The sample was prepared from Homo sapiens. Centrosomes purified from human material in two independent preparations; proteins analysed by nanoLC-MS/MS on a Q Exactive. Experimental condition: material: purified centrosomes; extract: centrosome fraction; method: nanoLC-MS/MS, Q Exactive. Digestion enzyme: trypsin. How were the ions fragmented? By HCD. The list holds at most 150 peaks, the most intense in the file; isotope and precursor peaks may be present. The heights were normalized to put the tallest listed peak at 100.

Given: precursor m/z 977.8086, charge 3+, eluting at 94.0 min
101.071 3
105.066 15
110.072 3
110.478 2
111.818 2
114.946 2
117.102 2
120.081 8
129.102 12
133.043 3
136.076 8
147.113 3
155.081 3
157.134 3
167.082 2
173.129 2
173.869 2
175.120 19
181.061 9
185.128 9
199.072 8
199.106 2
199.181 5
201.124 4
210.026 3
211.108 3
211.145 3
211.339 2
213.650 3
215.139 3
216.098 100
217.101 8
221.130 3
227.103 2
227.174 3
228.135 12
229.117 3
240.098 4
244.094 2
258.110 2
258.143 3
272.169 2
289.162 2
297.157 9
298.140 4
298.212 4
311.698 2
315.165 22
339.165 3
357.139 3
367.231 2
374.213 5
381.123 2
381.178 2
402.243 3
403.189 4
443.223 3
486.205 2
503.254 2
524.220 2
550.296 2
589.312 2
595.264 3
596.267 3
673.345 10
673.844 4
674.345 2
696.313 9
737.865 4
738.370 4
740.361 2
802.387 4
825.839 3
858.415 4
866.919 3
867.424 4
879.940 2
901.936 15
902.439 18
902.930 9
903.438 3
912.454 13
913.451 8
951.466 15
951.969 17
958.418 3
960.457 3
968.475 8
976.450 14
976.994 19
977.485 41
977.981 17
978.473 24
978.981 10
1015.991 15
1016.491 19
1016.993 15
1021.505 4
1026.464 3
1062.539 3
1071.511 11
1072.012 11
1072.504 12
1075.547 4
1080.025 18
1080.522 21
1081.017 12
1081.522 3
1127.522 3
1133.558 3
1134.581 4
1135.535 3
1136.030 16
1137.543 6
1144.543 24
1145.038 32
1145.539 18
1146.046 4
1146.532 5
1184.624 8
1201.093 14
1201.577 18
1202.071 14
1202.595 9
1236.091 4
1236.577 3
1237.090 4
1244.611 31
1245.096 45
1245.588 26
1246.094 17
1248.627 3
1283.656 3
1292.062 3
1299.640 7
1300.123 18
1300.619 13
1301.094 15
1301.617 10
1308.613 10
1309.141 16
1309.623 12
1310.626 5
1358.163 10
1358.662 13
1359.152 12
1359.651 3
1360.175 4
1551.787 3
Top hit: SQVQSLEQEVAQEEGTSQALREEAQR as its M+1 isotope [very likely, 90%]
PTMs: none
Monoisotopic mass: 2929.4013 Da
Matched intensity: 52%
Bond coverage: 15 of 25
From protein: Centrosomal protein of 85 kDa (CEP85, Q6P2H3)
Location: 595-620
Species: Homo sapiens
Precursor neutral mass: 2930.404 Da (M+1 peak)
Order taken from the database: S1-Q2, A11-Q12, G15-E22, A24-Q25
Peak assignments: 101.071 (imm. Q), 157.134 (int. AL-28), 173.129 (int. SL-28), 175.120 (y1), 185.128 (int. AL), 199.072 (b2-17), 201.124 (int. SL), 211.108 (int. EV-18), 216.098 (b2), 217.101 (b2 iso1), 228.135 (int. QV), 229.117 (int. EV), 240.098 (int. EQ-18), 258.110 (int. EQ), 297.157 (b3-18), 298.140 (b3-17), 315.165 (b3), 374.213 (y3), 443.223 (b4), 503.254 (y4), 673.345 (y12^2+), 673.844 (y12^2+ iso1), 674.345 (y12^2+ iso2), 737.865 (y13^2+), 738.370 (y13^2+ iso1), 802.387 (y14^2+), 901.936 (y16^2+), 902.439 (y16^2+ iso1), 951.466 (y17^2+), 951.969 (y17^2+ iso1), 1015.991 (y18^2+), 1016.491 (y18^2+ iso1), 1016.993 (y18^2+ iso2), 1071.511 (y19-17^2+), 1072.012 (y19-17^2+ iso1), 1080.025 (y19^2+), 1080.522 (y19^2+ iso1), 1081.017 (y19^2+ iso2), 1081.522 (y19^2+ iso3), 1135.535 (y20-18^2+), 1136.030 (y20-17^2+), 1144.543 (y20^2+), 1145.038 (y20^2+ iso1), 1145.539 (y20^2+ iso2), 1146.046 (y20^2+ iso3), 1201.093 (y21^2+), 1236.091 (y22-17^2+), 1244.611 (y22^2+), 1299.640 (y23-18^2+), 1300.123 (y23-17^2+), 1300.619 (y23-17^2+ iso1), 1308.613 (y23^2+), 1309.623 (b12-18), 1310.626 (b12-18 iso1), 1358.163 (y24^2+), 1358.662 (y24^2+ iso1)